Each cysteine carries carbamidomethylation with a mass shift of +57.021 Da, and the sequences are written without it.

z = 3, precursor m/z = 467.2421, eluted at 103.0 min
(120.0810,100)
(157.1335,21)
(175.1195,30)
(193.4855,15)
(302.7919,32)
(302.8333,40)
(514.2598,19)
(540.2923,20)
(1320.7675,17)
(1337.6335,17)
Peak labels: F immonium at 120.08; y1 at 175.12; y4 at 540.29; b4 at 514.26
Interpretation: LRDEFAQFFAR
Confidence in the match: very likely, 90%
Precursor error: +0.0 ppm
Matched intensity: 54%
From protein: Phosphoribosylformylglycinamidine synthase (purL, B4EZW3)
Protein positions: 1117-1127
Species: Proteus mirabilis
Measured neutral mass: 1398.704 Da

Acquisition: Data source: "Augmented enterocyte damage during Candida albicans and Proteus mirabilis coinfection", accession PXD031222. Species in the dataset: Candida albicans and Proteus mirabilis HI4320. Sample conditions: strain: HI4320; medium: KBM cell culture medium; treatment: none (unconditioned medium); time: 5 h. Digestion: trypsin. The peptides were measured on Q Exactive HF.